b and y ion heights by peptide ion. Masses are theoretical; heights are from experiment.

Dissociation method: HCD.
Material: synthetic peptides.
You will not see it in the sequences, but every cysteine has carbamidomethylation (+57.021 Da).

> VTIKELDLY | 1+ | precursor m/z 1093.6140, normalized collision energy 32
201.123 23 b_2
295.165 3 y_2
314.207 5 b_3
442.302 22 b_4
571.345 100 b_5
684.429 56 b_6
780.414 34 y_6
799.456 57 b_7
893.498 8 y_7
912.540 29 b_8
994.546 2 y_8

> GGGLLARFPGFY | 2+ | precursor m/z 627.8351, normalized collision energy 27
115.050 1 b_2
172.072 11 b_3
182.081 62 y_1
285.156 68 b_4
313.193 3 b_7^2
329.150 34 y_2
386.171 2 y_3
386.727 2 b_8^2
398.240 26 b_5
435.253 6 b_9^2
463.764 15 b_10^2
469.277 7 b_6
483.224 59 y_4
485.761 7 y_8^2
537.298 35 b_11^2
542.303 2 y_9^2
570.814 1 y_10^2
599.324 2 y_11^2
625.378 28 b_7
630.292 16 y_5
772.446 56 b_8
786.393 31 y_6
857.430 100 y_7
869.499 2 b_9
926.521 35 b_10
970.515 78 y_8
1073.589 31 b_11
1083.599 1 y_9

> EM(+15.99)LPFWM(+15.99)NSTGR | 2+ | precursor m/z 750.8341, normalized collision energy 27
175.119 4 y_1
232.140 5 y_2
277.085 49 b_2
333.188 4 y_3
390.169 22 b_3
420.220 6 y_4
434.193 3 y_7^2
507.727 3 y_8^2
534.263 12 y_5
556.253 84 y_9^2
612.795 20 y_10^2
681.298 20 y_6
867.378 26 y_7
1014.446 11 y_8
1111.499 100 y_9
1224.583 14 y_10

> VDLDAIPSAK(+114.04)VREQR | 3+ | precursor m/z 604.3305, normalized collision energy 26
215.103 9 b_2
303.178 3 y_2
328.187 3 b_3
443.214 3 b_4
514.251 7 b_5
544.302 1 y_8^2
592.828 100 y_9^2
627.335 4 b_6
649.370 20 y_10^2
684.889 28 y_11^2
742.402 38 y_12^2
798.944 29 y_13^2
856.458 16 y_14^2

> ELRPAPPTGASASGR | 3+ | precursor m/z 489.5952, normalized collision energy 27
232.140 2 y_2
239.124 2 y_5^2
284.166 4 b_5^2
319.172 13 y_3
332.692 23 b_6^2
381.219 9 b_7^2
390.210 17 y_4
399.235 6 b_3
402.204 2 y_9^2
431.743 4 b_8^2
450.730 17 y_10^2
460.253 5 b_9^2
477.242 48 y_5
495.772 4 b_10^2
548.279 16 y_6
567.325 100 b_5
605.300 39 y_7
612.826 2 y_13^2
664.378 6 b_6
706.348 20 y_8
803.401 16 y_9
862.478 5 b_8
919.500 6 b_9
990.537 2 b_10

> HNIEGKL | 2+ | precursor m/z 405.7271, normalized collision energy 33
132.102 19 y_1
252.109 100 b_2
260.197 11 y_2
317.218 15 y_3
337.198 7 y_6^2
365.193 36 b_3
446.261 12 y_4
494.236 28 b_4
551.257 21 b_5
559.345 5 y_5
673.388 10 y_6
679.352 8 b_6

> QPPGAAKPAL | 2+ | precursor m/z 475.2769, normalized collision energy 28
132.102 4 y_1
203.139 2 y_2
226.119 8 b_2
300.192 21 y_3
362.721 100 y_8^2
409.730 4 b_9^2
411.248 7 y_9^2
428.287 7 y_4
499.324 13 y_5
570.361 6 y_6
627.382 18 y_7
724.435 72 y_8

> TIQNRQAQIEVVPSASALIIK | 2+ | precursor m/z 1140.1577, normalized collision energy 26
147.113 8 y_1
260.197 21 y_2
373.281 17 y_3
486.365 11 y_4
591.815 9 b_10^2
641.349 22 b_11^2
644.434 5 y_6
690.883 22 b_12^2
741.400 4 b_6
812.437 6 b_7
861.960 7 b_16^2
897.479 18 b_17^2
899.556 68 y_9
940.496 5 b_8
954.021 37 b_18^2
998.624 15 y_10
1010.563 34 b_19^2
1033.092 5 y_19^2
1053.580 15 b_9
1067.105 14 b_20^2
1097.693 7 y_11
1182.623 14 b_10
1226.735 6 y_12
1281.691 27 b_11
1380.759 100 b_12

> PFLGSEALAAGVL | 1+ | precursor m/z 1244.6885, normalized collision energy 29
245.128 19 b_2
358.213 27 b_3
415.234 23 b_4
502.266 18 b_5
631.309 37 b_6
702.346 100 b_7
815.430 70 b_8
886.467 67 b_9
957.504 40 b_10
1014.525 35 b_11
1113.594 26 b_12

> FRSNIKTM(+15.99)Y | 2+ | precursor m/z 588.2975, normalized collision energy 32
182.081 9 y_1
304.177 5 b_2
329.117 25 y_2
373.719 2 b_6^2
391.209 2 b_3
424.243 29 b_7^2
430.164 15 y_3
497.761 21 b_8^2
505.252 13 b_4
558.259 9 y_4
618.336 41 b_5
671.343 2 y_5
746.431 100 b_6
847.478 18 b_7
872.418 3 y_7